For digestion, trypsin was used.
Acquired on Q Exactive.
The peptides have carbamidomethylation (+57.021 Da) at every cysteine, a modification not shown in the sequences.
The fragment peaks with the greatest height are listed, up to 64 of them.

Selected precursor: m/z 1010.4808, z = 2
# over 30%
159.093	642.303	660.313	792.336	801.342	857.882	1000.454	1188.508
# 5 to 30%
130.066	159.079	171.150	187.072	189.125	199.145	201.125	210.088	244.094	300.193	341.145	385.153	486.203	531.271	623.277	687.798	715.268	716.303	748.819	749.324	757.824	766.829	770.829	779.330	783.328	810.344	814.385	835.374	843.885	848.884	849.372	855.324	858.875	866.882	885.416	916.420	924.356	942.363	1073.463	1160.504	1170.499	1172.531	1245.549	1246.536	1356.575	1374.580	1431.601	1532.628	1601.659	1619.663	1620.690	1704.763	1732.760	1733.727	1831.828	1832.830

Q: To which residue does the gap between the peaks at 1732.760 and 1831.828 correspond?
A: A residue mass of 99.068, that of valine (V), matches the observed gap of 99.068.

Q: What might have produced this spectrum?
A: ESWTRPGADGMGEGTSLVVA - 0.99

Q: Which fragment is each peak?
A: 159.093 is imm W, 171.150 is int. VV-CO, 187.072 is int. AD, 189.125 is y2, 199.145 is int. VV, 201.125 is int. SL, 244.094 is int. GAD, 300.193 is int. SLV, 341.145 is int. PGAD, 385.153 is b3-H2O, 486.203 is b4-H2O, 531.271 is int. SWTR, 623.277 is b12++, 642.303 is b5-H2O, 660.313 is b5, 687.798 is b13++, 716.303 is b14++, 757.824 is b15-H2O++, 766.829 is b15++, 801.342 is b16-H2O++, 810.344 is b16++, 814.385 is b7, 857.882 is b17-H2O++, 866.882 is b17++, 885.416 is b8, 916.420 is b18++, 1000.454 is b9, 1170.499 is b11-H2O, 1188.508 is b11, 1245.549 is b12, 1356.575 is b13-H2O, 1374.580 is b13, 1431.601 is b14, 1532.628 is b15, 1601.659 is b16-H2O, 1619.663 is b16, 1704.763 is a17, 1732.760 is b17, 1831.828 is b18

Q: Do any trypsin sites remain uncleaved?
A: Missed cleavages: none.

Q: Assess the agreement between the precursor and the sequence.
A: Theory gives m/z 1010.4757; the error is then +5.1 ppm.

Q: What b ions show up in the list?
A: b5, b7, b8, b9, b11, b12, b13, b14, b15, b16, b17 and b18.

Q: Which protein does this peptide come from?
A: Isocitrate lyase (ICL, P28297), residues 553 to 572; number of other genes with the same peptide: 1.